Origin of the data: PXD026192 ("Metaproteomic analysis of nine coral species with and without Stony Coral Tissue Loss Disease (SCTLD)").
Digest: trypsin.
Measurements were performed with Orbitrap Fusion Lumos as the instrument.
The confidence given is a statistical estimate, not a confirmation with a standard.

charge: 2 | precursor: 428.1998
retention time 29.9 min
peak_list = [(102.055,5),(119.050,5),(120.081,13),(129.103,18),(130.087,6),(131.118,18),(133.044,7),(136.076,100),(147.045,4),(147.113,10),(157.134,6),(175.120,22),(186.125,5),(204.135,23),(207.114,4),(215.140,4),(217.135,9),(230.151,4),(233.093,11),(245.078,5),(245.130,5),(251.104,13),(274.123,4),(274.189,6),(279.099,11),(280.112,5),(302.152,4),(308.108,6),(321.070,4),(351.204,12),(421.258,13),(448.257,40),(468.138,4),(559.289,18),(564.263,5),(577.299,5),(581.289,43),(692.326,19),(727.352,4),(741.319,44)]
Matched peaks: 147.11 y1 | 204.14 y2 | 351.20 y3 | 448.26 y4 | 577.30 y5 | 692.33 y6 | 279.10 b2 | 129.10 y1-H2O | 130.09 y1-NH3 | 186.13 y2-H2O | 559.29 y5-H2O | 251.10 a2 | 217.14 int PF-CO | 245.08 int DE | 245.13 int PF | 302.15 int PFG | 102.06 imm. E | 120.08 imm. F | 136.08 imm. Y
Leading candidate: YDEPFGK
Est. probability: 0.99
Mods: none
Chemical formula: C40H54N8O13
Theoretical neutral mass: 854.3810 Da
Error: +4.7 ppm
Explained intensity: 59%
Backbone bonds with an ion: 6 of 6
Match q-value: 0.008